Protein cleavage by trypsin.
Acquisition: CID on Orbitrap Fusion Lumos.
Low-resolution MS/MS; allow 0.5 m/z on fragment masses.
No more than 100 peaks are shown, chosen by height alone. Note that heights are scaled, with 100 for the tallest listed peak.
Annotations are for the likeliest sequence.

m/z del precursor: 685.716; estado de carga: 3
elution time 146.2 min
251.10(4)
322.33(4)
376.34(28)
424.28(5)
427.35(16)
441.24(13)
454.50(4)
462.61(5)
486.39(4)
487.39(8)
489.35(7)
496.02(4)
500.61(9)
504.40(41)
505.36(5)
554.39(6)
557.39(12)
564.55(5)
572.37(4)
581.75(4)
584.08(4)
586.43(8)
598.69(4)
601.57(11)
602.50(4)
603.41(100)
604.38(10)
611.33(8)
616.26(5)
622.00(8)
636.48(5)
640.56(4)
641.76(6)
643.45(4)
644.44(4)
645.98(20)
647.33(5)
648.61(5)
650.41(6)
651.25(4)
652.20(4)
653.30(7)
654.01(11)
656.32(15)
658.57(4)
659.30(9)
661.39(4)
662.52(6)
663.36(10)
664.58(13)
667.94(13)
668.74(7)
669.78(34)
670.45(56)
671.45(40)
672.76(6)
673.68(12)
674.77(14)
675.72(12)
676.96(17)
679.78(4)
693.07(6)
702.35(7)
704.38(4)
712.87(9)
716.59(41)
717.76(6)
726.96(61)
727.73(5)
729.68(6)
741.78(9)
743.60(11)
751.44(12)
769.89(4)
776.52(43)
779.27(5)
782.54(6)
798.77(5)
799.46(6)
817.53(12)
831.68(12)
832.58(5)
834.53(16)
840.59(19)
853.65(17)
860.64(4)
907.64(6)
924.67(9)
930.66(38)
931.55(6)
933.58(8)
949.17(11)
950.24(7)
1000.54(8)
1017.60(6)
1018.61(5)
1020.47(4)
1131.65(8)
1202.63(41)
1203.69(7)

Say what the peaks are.
376.34 y1 +K[TMT6plex], 504.40 y2 +Q, 603.41 y3 +V, 716.59 y4 +L, 853.65 y5 +H, 427.35 y5++, 924.67 y6 +A, 611.33 y9++ +PSI, 693.07 y10++ +Y, 834.53 b4, 1131.65 b7 +PSI, 1202.63 b8 +A, 670.45 b9++ +H, 726.96 b10++ +L, 776.52 b11++ +V, 840.59 b12++ +Q, 486.39 y2-H2O, 487.39 y2-NH3, 586.43 y3-NH3, 1000.54 b6-H2O, 557.39 b7-H2O++, 831.68 b12-H2O++, 643.45 a3, 505.36 y2 13C, 604.38 y3 13C, 717.76 y4 13C, 1203.69 b8 13C

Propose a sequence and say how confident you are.
[TMT6plex]-YYDYPSIAHLVQK[TMT6plex]
Probability correct: 0.99

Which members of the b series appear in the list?
b4, b7, b8, b9, b10, b11 and b12.

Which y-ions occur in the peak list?
y1, y2, y3, y4, y5, y6, y9 and y10.

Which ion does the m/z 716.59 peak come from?
Peak at m/z 716.59, assigned y4: the last 4 residues (LVQK), charge 1+.